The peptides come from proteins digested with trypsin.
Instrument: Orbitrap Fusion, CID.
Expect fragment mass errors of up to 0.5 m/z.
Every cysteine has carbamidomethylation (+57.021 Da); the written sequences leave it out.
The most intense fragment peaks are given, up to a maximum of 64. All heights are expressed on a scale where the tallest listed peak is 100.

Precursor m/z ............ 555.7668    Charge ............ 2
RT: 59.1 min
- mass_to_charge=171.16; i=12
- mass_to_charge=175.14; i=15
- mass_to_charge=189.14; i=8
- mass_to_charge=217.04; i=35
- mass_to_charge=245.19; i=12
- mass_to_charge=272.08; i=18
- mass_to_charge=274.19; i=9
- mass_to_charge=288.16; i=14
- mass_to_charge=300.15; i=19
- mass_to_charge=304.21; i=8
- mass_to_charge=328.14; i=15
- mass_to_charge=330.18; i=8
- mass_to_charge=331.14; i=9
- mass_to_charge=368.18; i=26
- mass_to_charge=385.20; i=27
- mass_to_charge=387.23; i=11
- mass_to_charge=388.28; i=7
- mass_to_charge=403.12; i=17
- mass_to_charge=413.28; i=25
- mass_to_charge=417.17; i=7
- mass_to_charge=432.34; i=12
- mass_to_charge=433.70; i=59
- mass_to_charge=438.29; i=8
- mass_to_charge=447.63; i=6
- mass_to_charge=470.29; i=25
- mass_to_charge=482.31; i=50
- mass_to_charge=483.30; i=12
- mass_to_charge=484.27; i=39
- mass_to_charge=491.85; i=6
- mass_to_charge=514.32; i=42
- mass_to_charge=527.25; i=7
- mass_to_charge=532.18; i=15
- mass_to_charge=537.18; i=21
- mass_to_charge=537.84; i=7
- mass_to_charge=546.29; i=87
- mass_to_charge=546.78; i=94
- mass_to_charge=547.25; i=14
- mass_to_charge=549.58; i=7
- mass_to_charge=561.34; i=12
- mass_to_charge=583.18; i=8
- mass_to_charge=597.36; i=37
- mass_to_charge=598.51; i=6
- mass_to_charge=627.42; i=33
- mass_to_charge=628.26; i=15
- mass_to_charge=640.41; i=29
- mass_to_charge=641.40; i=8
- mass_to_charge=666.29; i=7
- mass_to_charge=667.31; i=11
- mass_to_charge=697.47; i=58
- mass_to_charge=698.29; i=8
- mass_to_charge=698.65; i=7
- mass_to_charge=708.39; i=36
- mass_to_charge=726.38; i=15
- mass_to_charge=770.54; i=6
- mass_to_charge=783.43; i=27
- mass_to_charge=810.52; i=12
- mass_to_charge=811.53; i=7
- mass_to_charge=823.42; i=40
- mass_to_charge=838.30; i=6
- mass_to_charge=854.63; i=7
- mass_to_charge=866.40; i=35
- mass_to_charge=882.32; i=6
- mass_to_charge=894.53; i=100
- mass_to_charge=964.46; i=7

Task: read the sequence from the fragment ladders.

With a charge of 2+, the precursor at m/z 555.7668 amounts to 1109.519 Da as a neutral molecule.

y series, C-terminal residue first, counted from water plus a proton (19.018):
y? 331.14: +312.12 = perhaps R + R
y? 432.34: +101.20 = T
y? 561.34: +129.00 = E
y? 708.39: +147.05 = F
y? 823.42: +115.03 = D
y? 894.53: +71.11 = A
How far from the last y ion to MH+? 216.00 = a gap that could be D + T, or E + S

From a start of one proton (1.007), the b ions read from the N-terminal end:
b2 217.04: +216.03 = a gap that could be D + T, or E + S
b3 288.16: +71.12 = A
b4 403.12: +114.96 = D
b? 964.46: +561.34 = a gap (residues unknown)
Delta (MH+ - H2O - last b): 128.06 = K/Q

The complement of y 331.14 lies 184.07 from b 964.46: a gap that could be A + L/I, or P + S

From these steps alone: <gap 216.03>ADFET<gap 184.07>(K/Q).

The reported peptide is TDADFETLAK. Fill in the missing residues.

TD weighs 216.075, for the gap of 216.03.
LA weighs 184.121, for the gap of 184.07.
The peptide's calculated mass is 1109.524 Da.

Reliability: 99%
Matched peaks:
331.14  y3
432.34  y4
561.34  y5
708.39  y6
823.42  y7
894.53  y8
217.04  b2
288.16  b3
403.12  b4
964.46  b9
385.20  b4-H2O
532.18  b5-H2O
189.14  a2
546.78  p-H2O++